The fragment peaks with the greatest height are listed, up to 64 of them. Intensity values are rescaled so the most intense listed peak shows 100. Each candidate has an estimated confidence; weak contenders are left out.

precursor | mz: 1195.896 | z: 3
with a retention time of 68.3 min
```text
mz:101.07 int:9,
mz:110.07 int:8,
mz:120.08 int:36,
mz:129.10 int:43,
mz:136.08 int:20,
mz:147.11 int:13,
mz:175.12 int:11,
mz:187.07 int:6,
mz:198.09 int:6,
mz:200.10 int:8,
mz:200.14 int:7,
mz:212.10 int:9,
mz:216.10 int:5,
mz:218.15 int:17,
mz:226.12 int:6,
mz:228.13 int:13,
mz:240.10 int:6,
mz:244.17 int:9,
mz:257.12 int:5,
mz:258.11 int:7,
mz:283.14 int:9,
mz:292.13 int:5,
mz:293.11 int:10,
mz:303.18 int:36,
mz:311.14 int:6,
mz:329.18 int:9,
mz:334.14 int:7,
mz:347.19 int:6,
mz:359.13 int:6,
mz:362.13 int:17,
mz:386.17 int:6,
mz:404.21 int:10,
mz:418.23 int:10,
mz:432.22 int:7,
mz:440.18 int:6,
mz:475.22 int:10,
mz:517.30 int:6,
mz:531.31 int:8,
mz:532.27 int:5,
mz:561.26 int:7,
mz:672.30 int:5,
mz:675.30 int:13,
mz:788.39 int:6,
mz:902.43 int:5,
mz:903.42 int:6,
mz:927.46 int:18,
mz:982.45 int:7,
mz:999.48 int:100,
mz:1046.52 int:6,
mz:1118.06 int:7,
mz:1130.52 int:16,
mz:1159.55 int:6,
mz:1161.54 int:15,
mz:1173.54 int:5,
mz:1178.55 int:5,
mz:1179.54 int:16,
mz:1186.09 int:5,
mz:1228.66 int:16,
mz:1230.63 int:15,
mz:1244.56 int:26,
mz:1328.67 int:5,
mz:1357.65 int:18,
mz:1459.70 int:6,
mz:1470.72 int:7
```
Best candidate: ADAQQNKFNKDQ(deam)QSAFYEILNMPNLNEEQR isolated at M+1 (65%); else ADAQQ(deam)NKFNKDQQSAFYEILNMPNLNEEQR isolated at M+1 (10%)
Measured neutral mass: 3584.666 Da (M+1 peak)
Explained peaks, taking the likeliest candidate: imm(Q) at 101.07, imm(F) at 120.08, imm(Y) at 136.08, y1 at 175.12, b2 at 187.07, int QS-H2O at 198.09, int AQ at 200.10, int LN-CO at 200.14, int PN at 212.10, int QS at 216.10, int LN at 228.13, b3-H2O at 240.10, int QQ at 257.12, b3 at 258.11, int FY-CO at 283.14, int YE at 293.11, y2 at 303.18, int FY at 311.14, b4 at 386.17, y3 at 432.22, int FYE at 440.18, y4 at 561.26, y5 at 675.30, y6 at 788.39, y7 at 902.43, b8 at 903.42, y8-NH3 at 982.45, y8 at 999.48, y9 at 1130.52, y10 at 1244.56, y11 at 1357.65, y12 at 1470.72

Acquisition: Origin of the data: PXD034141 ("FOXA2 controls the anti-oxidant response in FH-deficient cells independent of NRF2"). The biological source of the sample is Mus musculus. Sample conditions: strain: Fh1fl/fl cell line; material: cells; genotype: wild type (Fh1 floxed); time: 48 hours culture; extract: RIME immunoprecipitation, on-bead tryptic digest. Protein digestion was performed with trypsin. Instrument: Q Exactive HF, HCD.